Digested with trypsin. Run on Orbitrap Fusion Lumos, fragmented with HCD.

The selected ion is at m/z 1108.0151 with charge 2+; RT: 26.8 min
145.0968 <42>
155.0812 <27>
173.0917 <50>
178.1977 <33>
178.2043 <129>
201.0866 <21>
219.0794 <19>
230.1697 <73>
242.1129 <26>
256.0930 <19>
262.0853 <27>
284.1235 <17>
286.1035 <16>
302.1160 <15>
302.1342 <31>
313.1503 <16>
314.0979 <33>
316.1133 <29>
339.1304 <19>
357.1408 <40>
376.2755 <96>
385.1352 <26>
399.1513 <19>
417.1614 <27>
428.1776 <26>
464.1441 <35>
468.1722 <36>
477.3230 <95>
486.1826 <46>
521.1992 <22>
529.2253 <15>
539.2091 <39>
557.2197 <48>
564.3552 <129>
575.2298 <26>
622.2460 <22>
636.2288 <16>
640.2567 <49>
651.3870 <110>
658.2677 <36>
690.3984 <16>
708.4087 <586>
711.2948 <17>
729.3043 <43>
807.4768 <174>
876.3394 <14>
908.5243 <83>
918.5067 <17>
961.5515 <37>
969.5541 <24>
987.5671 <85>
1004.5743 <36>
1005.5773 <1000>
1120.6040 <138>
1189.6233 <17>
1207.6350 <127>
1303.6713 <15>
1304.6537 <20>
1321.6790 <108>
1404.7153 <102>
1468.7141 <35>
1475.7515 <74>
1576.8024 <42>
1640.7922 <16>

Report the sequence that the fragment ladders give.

Precursor m/z 1108.0151 at 2+ works out to 2214.016 Da neutral mass.

Stepping through the y ions from the C-terminus, beginning from water plus a proton (19.018):
y1 376.2755: +357.2577 = K(+229.16)
y2 477.3230: +101.0475 = T
y3 564.3552: +87.0322 = S
y4 651.3870: +87.0318 = S
y5 708.4087: +57.0217 = G
y6 807.4768: +99.0681 = V
y7 908.5243: +101.0475 = T
y8 1005.5773: +97.0530 = P
y9 1120.6040: +115.0267 = D
y10 1207.6350: +87.0310 = S
y11 1321.6790: +114.0440 = N
y12 1468.7141: +147.0351 = M(+15.99)
y14 1640.7922: +172.0781 = possibly A + T (order not shown)
From the end of the y ladder to the whole peptide (MH+): 574.23 = a gap that this step does not resolve

b ions, from the N-terminus, starting at a proton (1.007):
b2 173.0917: +172.0844 = possibly A + T (order not shown)
b3 302.1342: +129.0425 = E
b4 417.1614: +115.0272 = D
b6 575.2298: +158.0684 = possibly A + S, or G + T (order not shown)

From these steps alone: <gap 172.0844>ED<gap 158.0684><gap 172.0781>M(ox)NSDPTVGSSTK(tmt).

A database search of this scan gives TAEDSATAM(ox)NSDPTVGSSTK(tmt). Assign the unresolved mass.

172.0844: TA, 172.085 by calculation
158.0684: SA, 158.069 by calculation
172.0781: TA, 172.085 by calculation
Total: 2214.016 Da calculated, 2214.016 Da from the precursor.

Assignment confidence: 0.99
Annotated peaks:
145.0968	a2
155.0812	b2-H2O
173.0917	b2
201.0866	int. AE
219.0794	int. AM(ox)
230.1697	tag ion
262.0853	int. M(ox)N
284.1235	b3-H2O
302.1342	b3
316.1133	int. AED
376.2755	y1
399.1513	b4-H2O
417.1614	b4
464.1441	int. M(ox)NSD
477.3230	y2
486.1826	b5-H2O
557.2197	b6-H2O
564.3552	y3
575.2298	b6
651.3870	y4
658.2677	b7-H2O
690.3984	y5-H2O
708.4087	y5
729.3043	b8-H2O
807.4768	y6
876.3394	b9-H2O
908.5243	y7
987.5671	y8-H2O
1005.5773	y8
1120.6040	y9
1189.6233	y10-H2O
1207.6350	y10
1303.6713	y11-H2O
1304.6537	y11-NH3
1321.6790	y11
1404.7153	y12-CH4SO
1468.7141	y12
1475.7515	y13-CH4SO
1576.8024	y14-CH4SO
1640.7922	y14